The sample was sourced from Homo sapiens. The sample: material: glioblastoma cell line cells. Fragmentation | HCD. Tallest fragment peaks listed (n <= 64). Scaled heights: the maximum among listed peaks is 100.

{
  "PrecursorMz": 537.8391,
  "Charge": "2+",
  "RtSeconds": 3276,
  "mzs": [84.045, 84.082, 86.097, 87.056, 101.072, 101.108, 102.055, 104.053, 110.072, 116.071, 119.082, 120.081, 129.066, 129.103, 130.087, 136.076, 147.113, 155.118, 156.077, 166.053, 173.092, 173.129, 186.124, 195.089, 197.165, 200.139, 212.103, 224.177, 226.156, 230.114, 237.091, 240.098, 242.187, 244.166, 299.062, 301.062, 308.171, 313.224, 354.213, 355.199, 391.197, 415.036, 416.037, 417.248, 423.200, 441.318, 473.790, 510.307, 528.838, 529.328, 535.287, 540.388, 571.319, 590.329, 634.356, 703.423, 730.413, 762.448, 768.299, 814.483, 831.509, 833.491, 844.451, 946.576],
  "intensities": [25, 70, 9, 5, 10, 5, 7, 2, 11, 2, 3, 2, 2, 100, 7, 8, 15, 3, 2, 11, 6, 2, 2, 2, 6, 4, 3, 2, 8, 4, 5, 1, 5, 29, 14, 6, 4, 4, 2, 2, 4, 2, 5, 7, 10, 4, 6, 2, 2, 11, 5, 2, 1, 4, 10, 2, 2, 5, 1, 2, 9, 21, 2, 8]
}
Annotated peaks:
147.11,y1+
244.17,y2+
535.29,y4+
634.36,y5+
762.45,y6+
833.49,y7+
417.25,y7++
946.58,y8+
473.79,y8++
242.19,b2+
313.22,b3+
441.32,b4+
540.39,b5+
831.51,b7+
129.10,y1-H2O+
130.09,y1-NH3+
226.16,y2-H2O+
354.21,y3-H2O+
355.20,y3-NH3+
224.18,b2-H2O+
814.48,b7-NH3+
101.11,a1+
528.84,parent-H2O++
529.33,parent-NH3++
391.20,int VYQ
84.05,Imm-Q-NH3
84.08,Imm-K-NH3
86.10,Imm-L/I
101.07,Imm-Q
136.08,Imm-Y
Rank 1: KLAKVYQPK 99%
Mods: none
Calculated monoisotopic mass: 1073.6597 Da
Error: +3.7 ppm
Intensity explained: 74%
Organism: Homo sapiens
Stretches of unproven order: Y6-Q7